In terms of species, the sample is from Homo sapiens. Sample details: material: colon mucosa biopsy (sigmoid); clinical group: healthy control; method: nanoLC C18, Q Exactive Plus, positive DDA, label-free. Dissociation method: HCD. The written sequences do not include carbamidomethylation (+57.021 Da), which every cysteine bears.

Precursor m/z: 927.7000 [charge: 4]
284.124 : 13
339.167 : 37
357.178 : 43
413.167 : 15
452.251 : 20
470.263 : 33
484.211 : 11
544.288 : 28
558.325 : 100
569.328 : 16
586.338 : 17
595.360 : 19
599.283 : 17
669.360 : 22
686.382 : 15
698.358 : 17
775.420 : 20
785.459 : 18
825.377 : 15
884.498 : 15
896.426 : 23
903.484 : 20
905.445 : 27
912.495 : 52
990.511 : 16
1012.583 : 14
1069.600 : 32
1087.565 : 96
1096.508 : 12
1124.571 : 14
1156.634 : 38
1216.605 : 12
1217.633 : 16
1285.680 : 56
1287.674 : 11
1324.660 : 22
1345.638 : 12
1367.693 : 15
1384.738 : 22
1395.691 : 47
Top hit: VERPLPGYPDAEAPEPSSAGAQAAEEPSGAGSEELIK as its M+1 isotope [fairly high]
PTMs: none; Molecular formula: C159H248N42O60; Explained intensity: 43%; Source protein: Caveolae-associated protein 1 (CAVIN1, Q6NZI2); Stretches of unproven order: V1-L5, P6-Y8, P9-D10, A11-E12, P14-A24, G29-A30, G31-K37
Identified fragments: 284.124: internal-PDA; 413.167: internal-PDAE; 452.251: y_9++; 544.288: y_11++; 595.360: b_5; 698.358: b_13++; 775.420: y_7; 884.498: a_8; 903.484: y_9; 912.495: b_8; 990.511: y_10; 1087.565: y_11; 1124.571: b_10; 1216.605: y_12; 1324.660: b_12; 1345.638: y_13; 1367.693: a_13; 1395.691: b_13